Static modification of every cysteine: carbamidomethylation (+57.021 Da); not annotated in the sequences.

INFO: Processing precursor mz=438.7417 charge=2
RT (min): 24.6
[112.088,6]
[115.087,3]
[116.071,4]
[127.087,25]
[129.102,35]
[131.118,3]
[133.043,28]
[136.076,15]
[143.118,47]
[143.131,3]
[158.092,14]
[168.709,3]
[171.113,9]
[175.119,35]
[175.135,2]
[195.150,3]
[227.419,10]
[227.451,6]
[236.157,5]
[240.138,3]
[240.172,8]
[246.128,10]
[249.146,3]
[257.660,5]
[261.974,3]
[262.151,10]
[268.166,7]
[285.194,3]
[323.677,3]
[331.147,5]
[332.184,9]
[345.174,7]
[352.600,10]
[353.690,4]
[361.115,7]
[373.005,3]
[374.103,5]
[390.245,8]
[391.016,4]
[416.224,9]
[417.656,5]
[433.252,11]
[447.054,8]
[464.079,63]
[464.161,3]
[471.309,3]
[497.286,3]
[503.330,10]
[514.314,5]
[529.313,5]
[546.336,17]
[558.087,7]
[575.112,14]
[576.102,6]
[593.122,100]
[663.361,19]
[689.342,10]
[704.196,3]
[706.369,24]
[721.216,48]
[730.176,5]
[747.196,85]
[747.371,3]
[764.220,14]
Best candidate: GLCLK[Carbamyl]SR
Probability: 45%
Other candidates: GLCIK[Carbamyl]SR, 45%
Observed mass: 875.469 Da
Interpreted peaks, assuming the first:
175.119 y1
262.151 y2
433.252 y3
546.336 y4
706.369 y5
353.690 y5^2
171.113 b2
331.147 b3
158.092 y1-NH3
416.224 y3-NH3
529.313 y4-NH3
689.342 y5-NH3
345.174 y5-NH3^2
143.118 a2
112.088 Imm-R-NH3
133.043 Imm-C(cam)

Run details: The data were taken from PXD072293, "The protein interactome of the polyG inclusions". Organism: Homo sapiens. Experimental condition: strain: HEK293T; material: cells; genotype: nuclear polyG-EGFP overexpression; treatment: transfection with polyG-EGFP plasmid; time: 48 hours post transfection; extract: purified sarcosyl-insoluble inclusion fraction. Protein cleavage by trypsin. Run on timsTOF Pro, fragmented with HCD.